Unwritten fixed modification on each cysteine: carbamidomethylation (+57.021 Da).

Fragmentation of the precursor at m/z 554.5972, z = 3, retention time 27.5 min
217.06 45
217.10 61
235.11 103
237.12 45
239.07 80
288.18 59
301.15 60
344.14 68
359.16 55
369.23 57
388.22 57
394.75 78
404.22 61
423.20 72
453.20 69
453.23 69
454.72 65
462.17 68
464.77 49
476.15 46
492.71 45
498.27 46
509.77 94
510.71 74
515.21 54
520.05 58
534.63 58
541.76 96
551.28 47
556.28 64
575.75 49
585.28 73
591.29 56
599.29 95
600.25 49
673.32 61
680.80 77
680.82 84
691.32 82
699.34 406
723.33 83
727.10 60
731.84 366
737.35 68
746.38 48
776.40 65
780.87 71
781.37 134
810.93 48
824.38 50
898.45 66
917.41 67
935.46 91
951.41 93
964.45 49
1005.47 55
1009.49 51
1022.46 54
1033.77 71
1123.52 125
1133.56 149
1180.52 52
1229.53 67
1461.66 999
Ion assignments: 935.46 (y8), 541.76 (y9²⁺ +F), 599.29 (y10²⁺ +D), 680.82 (y11²⁺ +Y), 1461.66 (y12 +T), 780.87 (y13²⁺ +V), 509.77 (y9-CH4SO²⁺), 1133.56 (y10-CH4SO), 1180.52 (y10-NH3), 781.37 (y13²⁺ isotope)
Assignment: TVTYDFERLM(ox)DGAK
Posterior probability: 0.90
Modifications: oxidation on M10 | Formula: C72H112N18O25S | Theoretical neutral mass: 1660.7767 Da | Precursor error: -4.1 ppm | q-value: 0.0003 | Protein: Isocitrate dehydrogenase [NADP] (icd, P08200) | Measured neutral mass: 1660.770 Da | Stretches of unproven order: E7-K14

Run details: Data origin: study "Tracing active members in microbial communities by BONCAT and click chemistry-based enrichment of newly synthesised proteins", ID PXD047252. Species in the dataset: Saccharomyces cerevisiae and Escherichia coli str. K-12 substr. W3110. Recorded for this sample: extract: newly synthesised protein eluate (amino acid-blocked streptavidin beads). The sample was digested using trypsin. Instrument: Bruker Daltonics timsTOF series.